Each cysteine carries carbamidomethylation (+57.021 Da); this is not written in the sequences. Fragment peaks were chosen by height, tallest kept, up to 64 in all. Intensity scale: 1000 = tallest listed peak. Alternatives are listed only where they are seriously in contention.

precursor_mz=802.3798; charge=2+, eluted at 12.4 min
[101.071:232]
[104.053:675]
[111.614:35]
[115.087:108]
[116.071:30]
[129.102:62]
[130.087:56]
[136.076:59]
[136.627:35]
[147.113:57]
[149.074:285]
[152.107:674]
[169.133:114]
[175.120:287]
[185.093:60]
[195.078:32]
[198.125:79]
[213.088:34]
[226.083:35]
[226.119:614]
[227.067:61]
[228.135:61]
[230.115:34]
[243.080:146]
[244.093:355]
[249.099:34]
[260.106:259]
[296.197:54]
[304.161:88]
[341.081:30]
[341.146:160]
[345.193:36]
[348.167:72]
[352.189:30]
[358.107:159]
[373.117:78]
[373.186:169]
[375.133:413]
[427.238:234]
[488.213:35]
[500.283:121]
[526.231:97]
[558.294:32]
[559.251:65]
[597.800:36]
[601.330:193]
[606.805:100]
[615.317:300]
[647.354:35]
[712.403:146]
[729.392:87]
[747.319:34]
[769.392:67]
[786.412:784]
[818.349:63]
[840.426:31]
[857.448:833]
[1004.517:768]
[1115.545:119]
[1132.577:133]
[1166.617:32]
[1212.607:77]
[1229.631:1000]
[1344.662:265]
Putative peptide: MQDPQFAGQTK(cr)ER
ID confidence: 0.99
Other contenders: n/a
Elemental formula: C68H106N20O23S
Matched intensity: 76%
Cleavages seen: 11 of 12
Species: Escherichia coli
Precursor neutral mass: 1602.745 Da
Residues the ladder does not order: M1-Q2
Marked peaks:
immonium Q: 101.071
immonium M: 104.053
y(1)+: 175.120
DP-CO internal: 185.093
PQ-CO internal: 198.125
DP internal: 213.088
PQ internal: 226.119
QT internal: 230.115
b(2)-NH3+: 243.080
QD internal: 244.093
b(2)+: 260.106
y(2)+: 304.161
QDP internal: 341.146
b(3)-NH3+: 358.107
PQF internal: 373.186
b(3)+: 375.133
DPQF internal: 488.213
y(3)+: 500.283
y(4)+: 601.330
y(10)-NH3++: 606.805
y(10)++: 615.317
y(5)+: 729.392
b(6)+: 747.319
y(6)-NH3+: 769.392
y(6)+: 786.412
b(7)+: 818.349
y(7)-NH3+: 840.426
y(7)+: 857.448
y(8)+: 1004.517
y(9)-NH3+: 1115.545
y(9)+: 1132.577
y(10)-NH3+: 1212.607
y(10)+: 1229.631
y(11)+: 1344.662

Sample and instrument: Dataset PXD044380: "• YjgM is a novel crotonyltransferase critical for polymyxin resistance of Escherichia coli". organism=Escherichia coli. Conditions of this sample: material: whole-cell protein; genotype: wild type; extract: crotonyl-lysine peptide enrichment. Proteins were digested with trypsin. Instrument: Q Exactive; fragmentation: HCD.